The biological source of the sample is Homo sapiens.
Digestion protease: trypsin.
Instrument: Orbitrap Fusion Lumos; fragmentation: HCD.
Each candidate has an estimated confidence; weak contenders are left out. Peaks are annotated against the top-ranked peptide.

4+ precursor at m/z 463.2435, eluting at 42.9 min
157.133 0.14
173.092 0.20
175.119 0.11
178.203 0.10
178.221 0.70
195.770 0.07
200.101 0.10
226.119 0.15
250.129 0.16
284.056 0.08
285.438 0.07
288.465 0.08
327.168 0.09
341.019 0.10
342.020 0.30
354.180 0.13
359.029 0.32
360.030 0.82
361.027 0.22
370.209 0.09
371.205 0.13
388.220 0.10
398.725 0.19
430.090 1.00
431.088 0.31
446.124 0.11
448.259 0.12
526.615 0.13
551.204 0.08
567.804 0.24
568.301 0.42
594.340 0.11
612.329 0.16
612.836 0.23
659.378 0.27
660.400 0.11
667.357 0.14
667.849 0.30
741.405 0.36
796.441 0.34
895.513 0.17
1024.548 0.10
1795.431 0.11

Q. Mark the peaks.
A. [(568.301, "y(8)-NH3++"), (796.441, "y(5)+"), (667.849, "y(10)-NH3++"), (659.378, "y(4)+"), (567.804, "y(8)-H2O++"), (612.836, "y(9)++ isotope"), (173.092, "b(2)+"), (398.725, "y(5)++"), (895.513, "y(6)+"), (612.329, "y(9)++"), (667.357, "y(10)-H2O++"), (354.180, "PQQ internal"), (448.259, "y(6)++"), (175.119, "y(1)+"), (1024.548, "y(7)+"), (327.168, "TPQ internal")]

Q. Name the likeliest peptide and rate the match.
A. TATPQQAQEVHEK[+114.0429]LR
Confidence: 99%